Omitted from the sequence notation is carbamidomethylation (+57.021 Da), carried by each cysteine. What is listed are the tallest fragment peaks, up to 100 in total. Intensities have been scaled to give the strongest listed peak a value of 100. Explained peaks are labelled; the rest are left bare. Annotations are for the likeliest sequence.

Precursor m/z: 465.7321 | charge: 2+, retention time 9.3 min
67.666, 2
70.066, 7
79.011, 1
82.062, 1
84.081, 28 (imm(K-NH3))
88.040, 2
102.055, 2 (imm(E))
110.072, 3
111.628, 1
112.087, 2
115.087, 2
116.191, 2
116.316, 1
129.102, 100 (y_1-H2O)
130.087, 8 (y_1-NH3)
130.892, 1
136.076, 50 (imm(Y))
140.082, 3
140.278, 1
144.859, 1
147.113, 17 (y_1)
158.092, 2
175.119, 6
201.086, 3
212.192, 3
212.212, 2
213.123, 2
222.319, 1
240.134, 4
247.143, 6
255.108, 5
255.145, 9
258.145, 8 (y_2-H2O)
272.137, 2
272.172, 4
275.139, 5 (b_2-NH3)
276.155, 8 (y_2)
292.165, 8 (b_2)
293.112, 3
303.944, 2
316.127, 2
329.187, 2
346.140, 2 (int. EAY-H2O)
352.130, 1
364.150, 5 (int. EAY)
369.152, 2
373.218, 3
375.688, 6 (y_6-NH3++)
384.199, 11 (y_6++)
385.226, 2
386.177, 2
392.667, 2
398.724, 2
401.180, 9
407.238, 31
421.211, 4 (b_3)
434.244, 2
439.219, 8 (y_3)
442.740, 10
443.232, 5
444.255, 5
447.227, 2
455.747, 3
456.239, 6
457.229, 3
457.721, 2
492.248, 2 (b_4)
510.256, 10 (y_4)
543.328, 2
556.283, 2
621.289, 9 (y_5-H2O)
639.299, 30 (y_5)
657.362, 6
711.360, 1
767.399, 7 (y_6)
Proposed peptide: YKEAYEK, probability 99%
Calculated monoisotopic mass: 929.4494 Da
Mass error: +0.2 ppm
Cleavages seen: 6 of 6
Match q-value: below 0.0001
Source protein: Nebulin (Neb, A0A571BF58)
Organism: Mus musculus
Order not shown by the fragments: none
Likely co-fragmented peptide: DRNVATPR (2+), giving 175.12 [y_1]; 272.14 [b_2]; 272.17 [y_2]; 373.22 [y_3]; 386.18 [b_3]; 444.26 [y_4]; 543.33 [y_5]; 556.28 [b_5]

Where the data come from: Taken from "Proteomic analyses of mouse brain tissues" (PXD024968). Organism of origin: Mus musculus. Enzyme: trypsin. Recorded with HCD fragmentation (instrument: Q Exactive HF).